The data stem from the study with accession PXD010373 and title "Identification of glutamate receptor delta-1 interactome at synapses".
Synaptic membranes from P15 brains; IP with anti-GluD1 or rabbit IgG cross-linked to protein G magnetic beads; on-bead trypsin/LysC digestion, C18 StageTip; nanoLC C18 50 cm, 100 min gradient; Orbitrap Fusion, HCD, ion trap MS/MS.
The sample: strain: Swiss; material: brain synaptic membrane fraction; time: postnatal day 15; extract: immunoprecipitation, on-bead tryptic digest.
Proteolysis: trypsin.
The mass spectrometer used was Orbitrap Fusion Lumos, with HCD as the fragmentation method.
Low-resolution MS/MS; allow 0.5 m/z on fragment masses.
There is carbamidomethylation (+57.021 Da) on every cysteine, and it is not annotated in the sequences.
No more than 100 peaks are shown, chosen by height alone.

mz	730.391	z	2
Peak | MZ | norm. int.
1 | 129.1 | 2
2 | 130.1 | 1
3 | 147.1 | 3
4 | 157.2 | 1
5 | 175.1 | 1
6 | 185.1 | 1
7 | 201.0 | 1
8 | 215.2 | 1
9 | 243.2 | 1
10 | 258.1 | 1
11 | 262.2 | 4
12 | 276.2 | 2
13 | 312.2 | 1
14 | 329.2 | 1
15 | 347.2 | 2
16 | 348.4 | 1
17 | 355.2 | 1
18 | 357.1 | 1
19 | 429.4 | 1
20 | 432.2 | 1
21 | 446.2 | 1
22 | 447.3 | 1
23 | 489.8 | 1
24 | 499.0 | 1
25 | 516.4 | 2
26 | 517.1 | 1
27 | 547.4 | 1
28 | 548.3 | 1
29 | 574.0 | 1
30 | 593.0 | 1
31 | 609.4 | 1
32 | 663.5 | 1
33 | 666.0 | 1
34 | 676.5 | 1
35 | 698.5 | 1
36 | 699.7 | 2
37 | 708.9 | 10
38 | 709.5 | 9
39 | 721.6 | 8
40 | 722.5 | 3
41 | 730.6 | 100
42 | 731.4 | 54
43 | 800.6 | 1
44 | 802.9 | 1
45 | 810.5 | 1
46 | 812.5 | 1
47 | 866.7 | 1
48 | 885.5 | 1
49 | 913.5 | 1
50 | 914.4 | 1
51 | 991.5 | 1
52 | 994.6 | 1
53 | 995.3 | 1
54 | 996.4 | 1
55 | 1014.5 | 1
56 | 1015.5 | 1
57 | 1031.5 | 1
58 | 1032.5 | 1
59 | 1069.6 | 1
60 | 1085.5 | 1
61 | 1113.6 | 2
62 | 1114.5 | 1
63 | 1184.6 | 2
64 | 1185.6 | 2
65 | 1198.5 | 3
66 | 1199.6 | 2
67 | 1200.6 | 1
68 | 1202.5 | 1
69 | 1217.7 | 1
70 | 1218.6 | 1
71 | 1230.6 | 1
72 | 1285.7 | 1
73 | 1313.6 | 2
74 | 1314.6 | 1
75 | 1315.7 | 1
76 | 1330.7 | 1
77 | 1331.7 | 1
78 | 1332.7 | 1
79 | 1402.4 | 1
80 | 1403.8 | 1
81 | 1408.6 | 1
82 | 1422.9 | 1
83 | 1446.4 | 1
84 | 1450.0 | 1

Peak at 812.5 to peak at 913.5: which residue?
It works out to 101.0, which fits threonine (T) (residue mass 101.0).

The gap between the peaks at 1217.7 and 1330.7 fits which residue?
The match is leucine or isoleucine (L/I): gap 113.0, residue mass 113.1.

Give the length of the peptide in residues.
A total of 13 residues.

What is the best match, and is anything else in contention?
1) ELADNRLTTVAEK (confidence 0.99)

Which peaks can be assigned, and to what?
721.6 prec-H2O^2+, 147.1 y1, 516.4 y9^2+, 347.2 y3, 1313.6 b12, 1184.6 b11, 276.2 y2, 129.1 y1-H2O, 1185.6 b11 M+1, 1113.6 b10, 1314.6 b12 M+1, 666.0 y12^2+, 258.1 y2-H2O, 1114.5 b10 M+1, 215.2 a2, 609.4 y11^2+, 1014.5 b9, 913.5 b8, 446.2 y4, 1015.5 b9 M+1, 547.4 y5, 574.0 y10^2+, 243.2 b2, 1085.5 a10, 1031.5 y9, 1217.7 y11, 885.5 a8, 914.4 b8 M+1, 812.5 b7, 1285.7 a12, 329.2 y3-H2O, 1330.7 y12

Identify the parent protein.
CAP-Gly domain-containing linker protein 2 (Clip2, Q9Z0H8), residues 491 to 503; it is shared, with other genes numbering 1.

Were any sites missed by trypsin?
1: after R6.